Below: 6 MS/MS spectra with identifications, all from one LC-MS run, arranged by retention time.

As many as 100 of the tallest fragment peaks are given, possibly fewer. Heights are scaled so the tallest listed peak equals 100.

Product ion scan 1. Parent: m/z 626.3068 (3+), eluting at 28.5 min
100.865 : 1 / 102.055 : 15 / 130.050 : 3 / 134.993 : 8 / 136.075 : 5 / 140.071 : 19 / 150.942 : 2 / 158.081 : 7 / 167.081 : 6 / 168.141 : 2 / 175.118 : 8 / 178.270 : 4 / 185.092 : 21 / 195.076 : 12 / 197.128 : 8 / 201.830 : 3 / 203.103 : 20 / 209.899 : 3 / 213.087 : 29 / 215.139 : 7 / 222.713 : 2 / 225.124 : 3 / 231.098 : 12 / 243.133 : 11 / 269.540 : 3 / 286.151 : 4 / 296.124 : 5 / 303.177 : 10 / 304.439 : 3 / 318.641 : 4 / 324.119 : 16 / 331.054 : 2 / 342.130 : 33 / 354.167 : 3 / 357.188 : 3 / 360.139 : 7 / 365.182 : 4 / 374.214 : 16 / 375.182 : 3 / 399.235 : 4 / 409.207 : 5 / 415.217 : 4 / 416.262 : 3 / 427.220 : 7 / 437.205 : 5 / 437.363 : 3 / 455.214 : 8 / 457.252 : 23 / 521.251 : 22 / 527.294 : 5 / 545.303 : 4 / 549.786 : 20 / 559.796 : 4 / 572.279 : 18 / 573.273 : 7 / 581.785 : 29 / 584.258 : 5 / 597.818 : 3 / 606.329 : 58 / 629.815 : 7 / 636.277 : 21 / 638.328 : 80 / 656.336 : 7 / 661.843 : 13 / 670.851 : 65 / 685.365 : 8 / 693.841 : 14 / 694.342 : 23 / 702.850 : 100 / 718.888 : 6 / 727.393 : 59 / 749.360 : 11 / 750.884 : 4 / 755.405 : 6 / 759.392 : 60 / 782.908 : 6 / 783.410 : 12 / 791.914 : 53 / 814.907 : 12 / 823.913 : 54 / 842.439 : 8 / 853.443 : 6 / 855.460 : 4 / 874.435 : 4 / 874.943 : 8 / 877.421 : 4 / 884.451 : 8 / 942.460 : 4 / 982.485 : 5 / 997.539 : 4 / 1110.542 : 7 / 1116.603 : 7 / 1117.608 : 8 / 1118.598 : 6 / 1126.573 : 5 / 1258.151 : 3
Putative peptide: ETELELREQLDM(ox)AGAR (firm, 99%)
Formula: C76H129N23O30S | Precursor mass error: -0.6 ppm | Matched intensity: 79% | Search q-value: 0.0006
Fragment annotation:
  702.850 y12^2
  638.328 y11^2
  670.851 y12-CH4SO^2
  759.392 y13^2
  727.393 y13-CH4SO^2
  606.329 y11-CH4SO^2
  823.913 y14^2
  791.914 y14-CH4SO^2
  342.130 b3-H2O
  581.785 y10^2
  213.087 b2-H2O
  457.252 y5-CH4SO
  694.342 y12-NH3^2
  521.251 y5
  636.277 y6
  549.786 y10-CH4SO^2
  203.103 a2
  572.279 y6-CH4SO
  374.214 y4
  102.055 a1
  693.841 y12-H2O^2
  814.907 y14-H2O^2
  231.098 b2
  243.133 int. EL
  749.360 y7
  303.177 y3
  455.214 b4-H2O
  175.118 y1
  685.365 y7-CH4SO
  842.439 y15-CH4SO^2
  874.943 y15^2 13C
  427.220 b7-H2O^2
  573.273 y10-NH3^2
  1110.542 b9-H2O
  215.139 int. EL-CO
  360.139 b3
  629.815 y11-NH3^2
  853.443 b7-H2O
  527.294 int. LREQ
  982.485 b8-H2O
  584.258 b5-H2O
  750.884 y13-NH3^2
  874.435 y15^2
  286.151 y3-NH3
  942.460 y9-CH4SO
  399.235 int. ELR
  318.641 y6^2
  877.421 y8
  357.188 y4-NH3
  375.182 y7^2
  225.124 int. EL-H2O

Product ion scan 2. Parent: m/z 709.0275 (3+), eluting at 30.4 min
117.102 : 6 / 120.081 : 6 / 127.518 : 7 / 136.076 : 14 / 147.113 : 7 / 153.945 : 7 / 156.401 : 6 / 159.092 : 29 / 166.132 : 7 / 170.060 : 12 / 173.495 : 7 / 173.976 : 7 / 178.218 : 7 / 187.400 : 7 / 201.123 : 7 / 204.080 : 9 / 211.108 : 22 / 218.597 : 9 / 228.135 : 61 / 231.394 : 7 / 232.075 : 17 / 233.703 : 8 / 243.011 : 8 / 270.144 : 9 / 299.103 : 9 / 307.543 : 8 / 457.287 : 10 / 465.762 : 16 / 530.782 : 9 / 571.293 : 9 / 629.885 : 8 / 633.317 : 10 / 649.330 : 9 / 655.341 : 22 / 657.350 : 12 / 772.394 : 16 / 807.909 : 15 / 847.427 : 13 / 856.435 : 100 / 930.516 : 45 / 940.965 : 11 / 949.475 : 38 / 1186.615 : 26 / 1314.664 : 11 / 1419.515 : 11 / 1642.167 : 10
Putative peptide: VQWPATQQGMLVERPC(cam)PK (good, 90%)
Formula: C93H149N27O26S2 | Precursor mass error: -0.1 ppm | Matched intensity: 57% | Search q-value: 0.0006
Fragment annotation:
  856.435 y15^2
  228.135 b2
  949.475 y16^2
  159.092 Imm-W
  1186.615 y10
  211.108 b2-NH3
  772.394 y13^2
  807.909 y14^2
  847.427 y15-H2O^2
  657.350 y5
  940.965 y16-NH3^2
  1314.664 y11
  633.317 y16^3
  571.293 y15^3
  649.330 y11-NH3^2
  270.144 int. PAT
  147.113 y1

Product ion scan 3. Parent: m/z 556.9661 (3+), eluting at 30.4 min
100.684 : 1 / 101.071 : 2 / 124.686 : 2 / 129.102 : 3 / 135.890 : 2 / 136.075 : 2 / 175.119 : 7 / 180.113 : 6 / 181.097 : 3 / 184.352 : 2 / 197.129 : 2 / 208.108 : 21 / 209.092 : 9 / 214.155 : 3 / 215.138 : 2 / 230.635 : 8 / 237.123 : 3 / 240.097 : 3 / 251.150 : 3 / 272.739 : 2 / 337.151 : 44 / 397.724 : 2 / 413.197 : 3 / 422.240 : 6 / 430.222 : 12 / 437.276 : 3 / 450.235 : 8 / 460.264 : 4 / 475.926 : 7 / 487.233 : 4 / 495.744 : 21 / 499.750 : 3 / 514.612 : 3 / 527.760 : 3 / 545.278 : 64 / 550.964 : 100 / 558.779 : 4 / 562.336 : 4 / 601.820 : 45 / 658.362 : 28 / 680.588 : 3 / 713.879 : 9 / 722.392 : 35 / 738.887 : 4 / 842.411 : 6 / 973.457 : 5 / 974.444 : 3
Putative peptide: QPQLIVMGNLDRER (firm, 99%)
Formula: C70H121N23O22S | Precursor mass error: -0.7 ppm | Matched intensity: 85% | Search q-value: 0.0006
Fragment annotation:
  550.964 precursor-H2O^3
  545.278 y9^2
  601.820 y10^2
  337.151 b3-NH3
  722.392 y12^2
  658.362 y11^2
  208.108 b2-H2O
  495.744 y8^2
  430.222 y7^2
  713.879 y12-NH3^2
  209.092 b2-NH3
  230.635 y3^2
  450.235 b4-NH3
  175.119 y1
  842.411 y7-NH3
  973.457 y8-NH3
  487.233 y8-NH3^2
  562.336 b5-H2O
  460.264 y3
  738.887 b13-H2O^2
  101.071 a1

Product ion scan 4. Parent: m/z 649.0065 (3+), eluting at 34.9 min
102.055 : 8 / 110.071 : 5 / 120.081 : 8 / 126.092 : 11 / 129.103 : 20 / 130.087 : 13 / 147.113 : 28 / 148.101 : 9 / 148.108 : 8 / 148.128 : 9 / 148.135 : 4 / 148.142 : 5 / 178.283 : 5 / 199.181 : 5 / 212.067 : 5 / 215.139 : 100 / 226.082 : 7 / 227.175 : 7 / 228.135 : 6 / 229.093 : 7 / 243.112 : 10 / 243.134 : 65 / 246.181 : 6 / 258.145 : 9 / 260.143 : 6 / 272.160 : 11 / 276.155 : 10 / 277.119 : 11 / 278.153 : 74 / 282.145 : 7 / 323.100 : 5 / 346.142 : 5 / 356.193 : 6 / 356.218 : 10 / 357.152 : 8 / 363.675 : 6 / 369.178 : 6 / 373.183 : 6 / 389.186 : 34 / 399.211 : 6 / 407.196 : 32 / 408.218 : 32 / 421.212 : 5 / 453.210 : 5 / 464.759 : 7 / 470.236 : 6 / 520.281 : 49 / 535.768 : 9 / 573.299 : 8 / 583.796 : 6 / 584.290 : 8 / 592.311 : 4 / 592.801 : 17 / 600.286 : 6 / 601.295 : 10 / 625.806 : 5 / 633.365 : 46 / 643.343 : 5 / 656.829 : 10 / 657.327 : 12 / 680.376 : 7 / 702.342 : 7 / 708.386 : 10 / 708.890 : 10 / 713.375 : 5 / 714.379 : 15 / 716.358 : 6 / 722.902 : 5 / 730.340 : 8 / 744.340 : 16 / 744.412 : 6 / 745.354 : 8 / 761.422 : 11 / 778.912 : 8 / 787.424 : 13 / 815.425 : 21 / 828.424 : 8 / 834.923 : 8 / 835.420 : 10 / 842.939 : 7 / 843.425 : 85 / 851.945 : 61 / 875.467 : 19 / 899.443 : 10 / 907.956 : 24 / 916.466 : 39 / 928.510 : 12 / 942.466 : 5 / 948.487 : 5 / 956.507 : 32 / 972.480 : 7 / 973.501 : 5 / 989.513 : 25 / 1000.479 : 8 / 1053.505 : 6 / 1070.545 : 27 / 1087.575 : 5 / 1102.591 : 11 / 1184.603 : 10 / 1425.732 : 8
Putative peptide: LEEERSVLNNQLLEMK (firm, 99%)
Formula: C82H141N23O29S | Precursor mass error: -0.5 ppm | Matched intensity: 72% | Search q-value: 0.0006
Fragment annotation:
  215.139 a2
  843.425 b7
  278.153 y2
  243.134 b2
  851.945 y14^2
  520.281 y4
  633.365 y5
  916.466 y15^2
  389.186 y3-H2O
  956.507 b8
  407.196 y3
  147.113 y1
  1070.545 b9
  989.513 y8
  907.956 y15-NH3^2
  815.425 a7
  129.103 y1-H2O
  875.467 y7
  592.801 b10^2
  714.379 y12-NH3^2
  787.424 y13^2
  130.087 y1-NH3
  657.327 b5
  928.510 a8
  1102.591 y9
  761.422 y6
  656.829 b11^2
  356.218 int. LLE
  1184.603 b10
  778.912 y13-NH3^2
  1425.732 b12
  102.055 Imm-E
  357.152 int. NNQ
  584.290 b10-NH3^2
  842.939 y14-H2O^2
  972.480 y8-NH3
  227.175 int. LL
  229.093 int. NN
  470.236 int. LNNQ
  228.135 int. LN
  373.183 int. ERS
  260.143 y2-H2O
  356.193 int. NQL
  363.675 b6-H2O^2
  583.796 b10-H2O^2
  199.181 int. LL-CO
  722.902 y12^2
  713.375 b12^2

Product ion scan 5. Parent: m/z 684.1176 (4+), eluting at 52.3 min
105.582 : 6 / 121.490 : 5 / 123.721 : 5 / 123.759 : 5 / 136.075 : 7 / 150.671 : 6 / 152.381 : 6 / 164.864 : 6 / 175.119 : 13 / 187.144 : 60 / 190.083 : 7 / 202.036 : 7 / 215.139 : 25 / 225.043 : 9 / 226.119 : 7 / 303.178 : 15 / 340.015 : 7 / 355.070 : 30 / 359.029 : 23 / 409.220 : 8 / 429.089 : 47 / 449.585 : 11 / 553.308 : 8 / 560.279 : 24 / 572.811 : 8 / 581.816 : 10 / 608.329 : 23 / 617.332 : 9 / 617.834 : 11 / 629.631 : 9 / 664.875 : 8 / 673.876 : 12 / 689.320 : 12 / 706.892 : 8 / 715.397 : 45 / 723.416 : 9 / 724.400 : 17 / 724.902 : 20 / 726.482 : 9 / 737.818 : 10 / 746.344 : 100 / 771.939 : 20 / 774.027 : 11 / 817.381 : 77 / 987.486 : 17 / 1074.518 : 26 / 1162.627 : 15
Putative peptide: TIEGLRGPPPSGIATLVSGIAGEEQQR (firm, 99%)
Formula: C117H197N35O40 | Precursor mass error: -1.6 ppm | Matched intensity: 64% | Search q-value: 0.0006
Fragment annotation:
  746.344 y6
  817.381 y7
  187.144 a2
  715.397 b15-H2O^2
  1074.518 y10
  215.139 b2
  560.279 y4
  724.902 b15^2 13C
  771.939 b16-H2O^2
  987.486 y9
  724.400 b15^2
  1162.627 b12
  303.178 y2
  175.119 y1
  689.320 y5
  673.876 b14^2
  581.816 b12^2
  572.811 b12-H2O^2
  664.875 b14-H2O^2
  553.308 b11^2

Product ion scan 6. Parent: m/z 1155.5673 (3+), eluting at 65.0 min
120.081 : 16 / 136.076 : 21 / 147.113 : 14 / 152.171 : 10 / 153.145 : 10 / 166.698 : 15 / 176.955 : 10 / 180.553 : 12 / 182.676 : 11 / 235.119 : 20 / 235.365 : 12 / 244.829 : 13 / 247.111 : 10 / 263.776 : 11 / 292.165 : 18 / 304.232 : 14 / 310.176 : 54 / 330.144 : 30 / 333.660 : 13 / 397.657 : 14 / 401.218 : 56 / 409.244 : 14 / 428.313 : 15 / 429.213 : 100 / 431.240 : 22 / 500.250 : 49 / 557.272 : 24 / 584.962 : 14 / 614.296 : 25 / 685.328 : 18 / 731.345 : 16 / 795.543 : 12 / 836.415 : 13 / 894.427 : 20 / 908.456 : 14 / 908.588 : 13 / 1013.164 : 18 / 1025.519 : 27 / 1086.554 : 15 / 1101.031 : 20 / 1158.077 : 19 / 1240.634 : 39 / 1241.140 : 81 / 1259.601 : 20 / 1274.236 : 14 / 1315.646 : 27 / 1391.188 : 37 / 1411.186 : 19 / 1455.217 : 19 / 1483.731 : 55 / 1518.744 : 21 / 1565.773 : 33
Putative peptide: (pyro)-QAFVAGGAGGGEPPHVPHHISDVLSDITYYVYK (good, 90%)
Formula: C160H230N40O47 | Precursor mass error: -1.0 ppm | Matched intensity: 60% | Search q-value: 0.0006
Fragment annotation:
  429.213 b4
  1241.140 y21^2 13C
  401.218 a4
  310.176 y2
  500.250 b5
  1240.634 y21^2
  1565.773 y13
  330.144 b3
  1025.519 y17^2
  614.296 b7
  557.272 b6
  431.240 int. PPHV
  136.076 Imm-Y
  1518.744 y29^2
  235.119 int. PH
  1101.031 b23^2
  685.328 b8
  292.165 y2-H2O
  120.081 Imm-F
  409.244 y3
  147.113 y1
  908.456 y15^2
  836.415 y6

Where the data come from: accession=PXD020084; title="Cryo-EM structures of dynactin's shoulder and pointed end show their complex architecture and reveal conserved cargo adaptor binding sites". Sample: Homo sapiens. Structural study of the dynactin complex combining cryo-EM with crosslinking mass spectrometry to build models of the shoulder and pointed end. Purified dynactin was crosslinked with BS3, digested, and crosslinked peptides were enriched by strong cation exchange and size exclusion chromatography fractionation before LC-MS/MS; crosslinks support subunit assignment. Purified dynactin crosslinked with BS3, acetone precipitated, reduced, alkylated, Lys-C/trypsin digested; crosslinks enriched by SCX or peptide SEC fractionation; nanoLC on 50 cm EASY-Spray column, Orbitrap Fusion Lumos data-dependent acquisition. Enzyme: trypsin. The data come from Orbitrap Fusion Lumos.